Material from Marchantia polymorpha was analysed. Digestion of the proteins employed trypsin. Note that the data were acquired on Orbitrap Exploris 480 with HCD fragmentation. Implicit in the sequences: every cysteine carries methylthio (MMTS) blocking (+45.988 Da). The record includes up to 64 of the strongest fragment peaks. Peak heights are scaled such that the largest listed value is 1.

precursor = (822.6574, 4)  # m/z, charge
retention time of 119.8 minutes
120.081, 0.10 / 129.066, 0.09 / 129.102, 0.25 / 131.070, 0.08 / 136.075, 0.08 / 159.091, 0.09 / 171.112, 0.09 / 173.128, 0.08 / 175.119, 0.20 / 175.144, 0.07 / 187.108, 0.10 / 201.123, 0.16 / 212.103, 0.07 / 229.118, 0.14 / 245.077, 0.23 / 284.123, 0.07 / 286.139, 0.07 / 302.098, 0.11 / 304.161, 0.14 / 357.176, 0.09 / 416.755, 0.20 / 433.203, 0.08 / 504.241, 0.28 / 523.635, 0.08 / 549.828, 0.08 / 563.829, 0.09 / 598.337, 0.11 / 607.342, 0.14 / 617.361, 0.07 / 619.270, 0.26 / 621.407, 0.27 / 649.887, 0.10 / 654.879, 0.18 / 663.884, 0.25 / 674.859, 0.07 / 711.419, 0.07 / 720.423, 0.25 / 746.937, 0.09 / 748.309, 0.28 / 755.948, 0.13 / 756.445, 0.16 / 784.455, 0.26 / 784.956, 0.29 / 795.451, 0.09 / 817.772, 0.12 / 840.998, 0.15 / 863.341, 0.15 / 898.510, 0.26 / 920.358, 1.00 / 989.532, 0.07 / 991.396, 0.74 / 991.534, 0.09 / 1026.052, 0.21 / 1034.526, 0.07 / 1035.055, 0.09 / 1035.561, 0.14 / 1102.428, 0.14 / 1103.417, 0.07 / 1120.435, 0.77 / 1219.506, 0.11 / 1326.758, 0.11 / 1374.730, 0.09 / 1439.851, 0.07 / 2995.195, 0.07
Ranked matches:
1. KATSTKPADLLSLLAGLDEGSVEAGDEDAEER - 0.99
Calculated mass: 3286.6052 Da
Precursor error: -1.4 ppm
Bonds covered: 21 of 31
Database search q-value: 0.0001
Residues the ladder does not order: K1-K6, P7-L11, E19-G20
Peaks accounted for:
mz,ion
175.12,y1
304.16,y2
433.20,y3
504.24,y4
619.27,y5
748.31,y6
863.34,y7
920.36,y8
991.40,y9
1120.44,y10
1219.51,y11
617.36,b6
563.83,b11 2+
607.34,b12 2+
1326.76,b13
663.88,b13 2+
1439.85,b14
720.42,b14 2+
755.95,b15 2+
784.46,b16 2+
841.00,b17 2+
898.51,b18 2+
991.53,b20 2+
1035.06,b21 2+
1102.43,y10-H2O
1103.42,y10-NH3
598.34,b12-H2O 2+
654.88,b13-H2O 2+
711.42,b14-H2O 2+
746.94,b15-H2O 2+
1026.05,b21-H2O 2+
129.07,int(AG)
171.11,int(GL)
173.13,int(LS-CO)
187.11,int(SV)
201.12,int(LS)
229.12,int(DL)
245.08,int(DE)
284.12,int(PAD)
286.14,int(GLD)
302.10,int(DEG)
357.18,int(AGLD)
756.45,b15 2+ 13C
784.96,b16 2+ 13C
1035.56,b21 2+ 13C